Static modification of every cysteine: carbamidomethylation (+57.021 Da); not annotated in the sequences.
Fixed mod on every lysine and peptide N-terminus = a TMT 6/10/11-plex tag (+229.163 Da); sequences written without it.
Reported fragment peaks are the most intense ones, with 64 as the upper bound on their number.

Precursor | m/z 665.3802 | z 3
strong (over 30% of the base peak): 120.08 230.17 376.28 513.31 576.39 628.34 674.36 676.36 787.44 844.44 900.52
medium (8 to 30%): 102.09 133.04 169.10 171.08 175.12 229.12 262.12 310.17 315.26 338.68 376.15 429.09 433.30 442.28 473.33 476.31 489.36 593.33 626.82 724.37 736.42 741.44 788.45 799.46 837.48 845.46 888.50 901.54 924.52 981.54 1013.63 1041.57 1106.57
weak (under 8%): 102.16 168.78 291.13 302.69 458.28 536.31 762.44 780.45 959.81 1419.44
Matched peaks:
376.28  y1 +K
489.36  y2 +L
576.39  y3 +S
736.42  y4 +C
458.28  b2 +LD
674.36  b4 +TD
787.44  b5 +I
900.52  b6 +L
315.26  a1
133.04  immonium C(cam)
230.17  whole tag
First choice: LDTDILLGSTCSLK (0.99)
Error: +0.8 ppm | Intensity explained: 41% | Protein match: Glycerol-3-phosphate phosphatase (Pgp, D3ZDK7) | Residues: 262-275 | Organism: Rattus norvegicus | Observed mass: 1993.119 Da | Order not shown by the fragments: L1-D2, T3-D4, L7-T10

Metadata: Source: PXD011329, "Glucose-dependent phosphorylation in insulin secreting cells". Material from Rattus norvegicus was analysed. Recorded for this sample: strain: INS-1E; material: cell lysate; medium: Krebs-Ringer bicarbonate HEPES buffer; multiplexed conditions: high glucose 16.7 mM and low glucose 2.5 mM at 5, 30 and 60 min. Digestion protease: trypsin. The mass spectrometer was LTQ Orbitrap Elite.